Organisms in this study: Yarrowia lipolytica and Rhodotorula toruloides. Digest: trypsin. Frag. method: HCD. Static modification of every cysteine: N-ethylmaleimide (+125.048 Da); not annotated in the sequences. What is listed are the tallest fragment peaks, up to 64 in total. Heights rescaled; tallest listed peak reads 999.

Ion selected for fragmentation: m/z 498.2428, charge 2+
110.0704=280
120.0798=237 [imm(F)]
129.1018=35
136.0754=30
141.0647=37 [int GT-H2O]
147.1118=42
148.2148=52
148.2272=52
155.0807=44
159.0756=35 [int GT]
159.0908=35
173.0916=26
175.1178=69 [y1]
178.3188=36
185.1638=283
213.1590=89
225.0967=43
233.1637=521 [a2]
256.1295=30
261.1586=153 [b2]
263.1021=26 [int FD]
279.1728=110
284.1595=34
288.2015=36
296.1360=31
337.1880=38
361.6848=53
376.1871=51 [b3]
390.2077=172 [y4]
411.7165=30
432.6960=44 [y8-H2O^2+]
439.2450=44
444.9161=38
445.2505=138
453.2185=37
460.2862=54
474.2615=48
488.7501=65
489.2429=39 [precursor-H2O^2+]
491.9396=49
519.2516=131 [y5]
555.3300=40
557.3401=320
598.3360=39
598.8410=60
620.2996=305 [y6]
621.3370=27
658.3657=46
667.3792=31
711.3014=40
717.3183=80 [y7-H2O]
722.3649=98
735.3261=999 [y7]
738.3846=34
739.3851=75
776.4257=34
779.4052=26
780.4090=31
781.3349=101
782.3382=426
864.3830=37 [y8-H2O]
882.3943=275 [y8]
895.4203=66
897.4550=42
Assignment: LFDTEGTGR
Assignment confidence: very strong, 99%
Modifications: none; Precursor mass error: -0.9 ppm; Explained intensity: 48%; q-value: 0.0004; Residues the ladder does not order: G6-G8